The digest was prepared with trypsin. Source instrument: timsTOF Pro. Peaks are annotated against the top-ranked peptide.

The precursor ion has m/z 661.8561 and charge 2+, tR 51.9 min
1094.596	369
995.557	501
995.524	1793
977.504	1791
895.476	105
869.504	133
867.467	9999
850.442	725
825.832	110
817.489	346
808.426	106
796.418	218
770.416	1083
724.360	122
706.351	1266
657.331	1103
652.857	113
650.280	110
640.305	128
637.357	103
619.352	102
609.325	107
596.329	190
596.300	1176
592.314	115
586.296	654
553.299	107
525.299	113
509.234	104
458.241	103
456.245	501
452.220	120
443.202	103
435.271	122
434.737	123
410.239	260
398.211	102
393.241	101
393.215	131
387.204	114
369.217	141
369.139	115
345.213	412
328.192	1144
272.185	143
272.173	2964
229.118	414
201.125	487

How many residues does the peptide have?
12 residues in total.

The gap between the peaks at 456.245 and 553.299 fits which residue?
A difference of 97.054 is observed; it matches proline (P), residue mass 97.053.

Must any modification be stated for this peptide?
No.

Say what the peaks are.
272.173 = y2+ | 387.204 = y3+ | 458.241 = y4+ | 586.296 = y5+ | 657.331 = y6+ | 770.416 = y7+ | 867.467 = y8+ | 995.524 = y9+ | 1094.596 = y10+ | 229.118 = b2+ | 328.192 = b3+ | 456.245 = b4+ | 553.299 = b5+ | 640.305 = y6-NH3+ | 850.442 = y8-NH3+ | 977.504 = y9-H2O+ | 201.125 = a2+ | 652.857 = precursor-H2O++ | 410.239 = internal QPLA | 596.300 = internal PLAQAD

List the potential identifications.
DLVQPLAQADPR
Certainty: 99%

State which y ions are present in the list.
y2, y3, y4, y5, y6, y7, y8, y9 and y10.

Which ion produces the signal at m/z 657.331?
Assignment for m/z 657.331: y6+, i.e. the last 6 residues (AQADPR), charge 1+.

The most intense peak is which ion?
Peak at m/z 867.467, assigned y8+: the last 8 residues (PLAQADPR), charge 1+.